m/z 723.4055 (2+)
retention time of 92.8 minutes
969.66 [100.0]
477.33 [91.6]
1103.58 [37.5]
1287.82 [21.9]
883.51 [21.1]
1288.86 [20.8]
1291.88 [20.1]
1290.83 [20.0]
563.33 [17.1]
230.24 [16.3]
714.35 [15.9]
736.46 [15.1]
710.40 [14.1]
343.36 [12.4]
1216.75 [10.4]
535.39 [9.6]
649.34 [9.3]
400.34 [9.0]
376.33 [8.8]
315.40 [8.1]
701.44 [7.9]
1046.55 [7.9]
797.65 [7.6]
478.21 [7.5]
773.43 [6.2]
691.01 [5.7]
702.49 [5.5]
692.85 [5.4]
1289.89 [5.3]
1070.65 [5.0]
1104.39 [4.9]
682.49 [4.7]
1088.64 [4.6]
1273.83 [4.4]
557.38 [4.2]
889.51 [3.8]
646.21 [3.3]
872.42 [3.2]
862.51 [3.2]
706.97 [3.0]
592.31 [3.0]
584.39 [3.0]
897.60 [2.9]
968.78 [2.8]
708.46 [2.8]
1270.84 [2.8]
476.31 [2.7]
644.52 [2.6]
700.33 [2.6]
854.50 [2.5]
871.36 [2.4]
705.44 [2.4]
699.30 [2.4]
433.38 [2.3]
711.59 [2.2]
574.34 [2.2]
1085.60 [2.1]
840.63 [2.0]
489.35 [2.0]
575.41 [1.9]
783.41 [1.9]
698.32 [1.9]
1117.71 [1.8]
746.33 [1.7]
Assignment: (tmt)-IGYFSGDTK(tmt) (confidence 99%)
Modifications: a TMT 6/10/11-plex tag on the N-terminus and a TMT 6/10/11-plex tag on K9
Elemental formula: C61[13C]8H106N12[15N]2O19
Intensity explained: 64%
From protein: Long chain acyl-CoA synthetase 7 (PAPYR_4193, A0ABQ8UP42)
Observed mass: 1444.796 Da
Order taken from the database: none
Explained peaks:
315.40: a1
343.36: b1
376.33: y1
400.34: b2
477.33: y2
478.21: y2 isotope
535.39: a3
563.33: b3
574.34: y3-H2O
592.31: y3
649.34: y4
682.49: a4
710.40: b4
711.59: b4 isotope
714.35: prec-H2O^2
736.46: y5
854.50: b6
883.51: y6
969.66: b7
1046.55: y7
1070.65: b8
1085.60: y8-H2O
1103.58: y8
1104.39: y8 isotope

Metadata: The sample material stems from Paratrimastix pyriformis. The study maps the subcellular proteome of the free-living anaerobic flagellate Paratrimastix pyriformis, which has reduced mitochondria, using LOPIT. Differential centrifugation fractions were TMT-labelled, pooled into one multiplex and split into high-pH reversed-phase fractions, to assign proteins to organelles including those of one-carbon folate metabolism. Experimental condition: material: cells; tmt channels: differential centrifugation subcellular fractions (LOPIT). The digest was prepared with trypsin. Acquired on Orbitrap Fusion with CID. Fragment tolerance: 0.5 m/z.